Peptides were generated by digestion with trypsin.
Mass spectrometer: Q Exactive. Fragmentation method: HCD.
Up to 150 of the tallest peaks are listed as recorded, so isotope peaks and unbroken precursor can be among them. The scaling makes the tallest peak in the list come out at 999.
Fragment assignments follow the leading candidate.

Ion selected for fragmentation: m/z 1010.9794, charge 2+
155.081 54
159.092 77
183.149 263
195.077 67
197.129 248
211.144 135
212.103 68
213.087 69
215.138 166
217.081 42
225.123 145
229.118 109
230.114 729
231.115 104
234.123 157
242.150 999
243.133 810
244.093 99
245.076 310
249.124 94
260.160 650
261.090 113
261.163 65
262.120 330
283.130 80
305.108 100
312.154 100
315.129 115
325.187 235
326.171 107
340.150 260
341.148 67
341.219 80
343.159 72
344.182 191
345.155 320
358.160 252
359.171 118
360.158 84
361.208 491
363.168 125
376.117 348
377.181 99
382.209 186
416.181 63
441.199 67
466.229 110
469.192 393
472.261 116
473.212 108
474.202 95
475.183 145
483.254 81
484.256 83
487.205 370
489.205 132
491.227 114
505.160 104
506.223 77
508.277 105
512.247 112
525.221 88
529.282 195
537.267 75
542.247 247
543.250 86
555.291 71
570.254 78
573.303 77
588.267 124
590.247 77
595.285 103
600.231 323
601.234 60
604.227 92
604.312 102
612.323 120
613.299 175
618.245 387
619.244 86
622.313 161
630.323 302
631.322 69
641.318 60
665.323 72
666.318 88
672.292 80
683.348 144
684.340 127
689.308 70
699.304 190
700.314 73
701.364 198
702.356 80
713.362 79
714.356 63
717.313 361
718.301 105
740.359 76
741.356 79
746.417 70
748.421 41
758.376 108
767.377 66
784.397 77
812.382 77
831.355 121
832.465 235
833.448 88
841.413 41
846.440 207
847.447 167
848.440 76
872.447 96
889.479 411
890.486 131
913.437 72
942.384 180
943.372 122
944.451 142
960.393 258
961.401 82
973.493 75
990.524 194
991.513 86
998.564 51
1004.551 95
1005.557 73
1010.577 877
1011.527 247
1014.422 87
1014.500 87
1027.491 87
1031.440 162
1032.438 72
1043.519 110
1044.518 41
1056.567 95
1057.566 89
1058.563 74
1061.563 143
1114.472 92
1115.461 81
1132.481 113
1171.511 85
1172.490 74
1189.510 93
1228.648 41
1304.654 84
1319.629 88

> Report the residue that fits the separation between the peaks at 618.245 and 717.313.
The interval measures 99.068 and matches valine (V), residue mass 99.068.

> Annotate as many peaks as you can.
155.081  internal-GP
183.149  internal-PI-CO
211.144  internal-PI
212.103  internal-TQ-H2O
215.138  a2
217.081  internal-DE-CO
225.123  b2-H2O
229.118  internal-LD
230.114  internal-TQ
231.115  internal-MV
234.123  internal-NF-CO
242.150  y2-H2O
243.133  b2
244.093  internal-NE
245.076  internal-DE
249.124  internal-FT
260.160  y2
261.090  internal-EM
261.163  y2 isotope
262.120  internal-NF
315.129  internal-NEA
325.187  internal-PIN
340.150  b3-H2O
343.159  internal-VNE
344.182  y3-NH3
345.155  internal-NFT-H2O
358.160  b3
359.171  internal-FTQ-H2O
360.158  internal-EMV
361.208  y3
363.168  internal-NFT
376.117  internal-DEM
377.181  internal-FTQ
382.209  internal-GPIN
416.181  internal-NEAT
469.192  b4-H2O
474.202  internal-EMVN
475.183  internal-DEMV
487.205  b4
489.205  internal-LDEM
491.227  internal-NFTQ
508.277  y4
573.303  internal-PINFT
590.247  a5
600.231  b5-H2O
601.234  b5-H2O isotope
604.312  y5-H2O
618.245  b5
619.244  b5 isotope
622.313  y5
699.304  b6-H2O
700.314  b6-H2O isotope
701.364  internal-PINFTQ
717.313  b6
831.355  b7
832.465  y7
872.447  y8-NH3
889.479  y8
890.486  y8 isotope
942.384  b8-H2O
943.372  b8-NH3
960.393  b8
961.401  b8 isotope
973.493  y9-NH3
990.524  y9
1014.422  b9-NH3
1031.440  b9
1032.438  b9 isotope
1061.563  y10
1114.472  b10-H2O
1115.461  b10-NH3
1132.481  b10
1171.511  b11-H2O
1172.490  b11-NH3
1189.510  b11
1304.654  y12

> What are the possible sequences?
1) ELDEMVNEATGPINFTQL	very strong

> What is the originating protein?
EF-hand domain-containing protein (PSYICH_LOCUS14767, A0A9P0D530), residues 92 to 109.

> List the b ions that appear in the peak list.
b2, b3, b4, b5, b6, b7, b8, b9, b10 and b11.

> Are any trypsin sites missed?
None.

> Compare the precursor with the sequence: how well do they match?
The expected m/z is 1010.9802, making the error -0.8 ppm.